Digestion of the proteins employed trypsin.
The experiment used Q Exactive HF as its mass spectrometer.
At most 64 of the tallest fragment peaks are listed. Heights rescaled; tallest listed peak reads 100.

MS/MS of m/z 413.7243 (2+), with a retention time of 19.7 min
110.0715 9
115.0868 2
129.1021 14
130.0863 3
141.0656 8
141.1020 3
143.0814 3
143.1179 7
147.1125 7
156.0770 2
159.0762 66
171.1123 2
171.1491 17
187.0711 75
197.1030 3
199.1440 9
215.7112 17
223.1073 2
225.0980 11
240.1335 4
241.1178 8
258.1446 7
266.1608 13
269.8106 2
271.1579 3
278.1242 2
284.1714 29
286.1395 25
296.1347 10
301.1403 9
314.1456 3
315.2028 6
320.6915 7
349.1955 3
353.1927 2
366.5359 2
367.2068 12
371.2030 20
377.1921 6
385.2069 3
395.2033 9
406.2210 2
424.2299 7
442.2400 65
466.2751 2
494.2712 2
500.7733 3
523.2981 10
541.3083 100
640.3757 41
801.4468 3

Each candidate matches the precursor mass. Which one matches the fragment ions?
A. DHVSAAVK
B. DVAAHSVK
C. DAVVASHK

The peptide is DAVVASHK (C). Matched b and y ions: 1 for A, 4 for B and 11 for C.

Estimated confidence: 0.99
Marked peaks:
  541.3083 y5
  187.0711 b2
  159.0762 a2
  442.2400 y4
  640.3757 y6
  284.1714 y2
  286.1395 b3
  371.2030 y3
  171.1491 internal-VV-CO
  129.1021 y1-H2O
  266.1608 y2-H2O
  225.0980 internal-SH
  296.1347 internal-ASH
  523.2981 y5-H2O
  110.0715 H immonium
  395.2033 internal-VASH
  199.1440 internal-VV
  143.1179 internal-AV-CO
  320.6915 y6++
  258.1446 a3
  424.2299 y4-H2O
  147.1125 y1
  385.2069 b4
  130.0863 y1-NH3
  271.1579 y5++
  197.1030 internal-SH-CO
  278.1242 internal-ASH-H2O
  353.1927 y3-H2O
  171.1123 internal-AV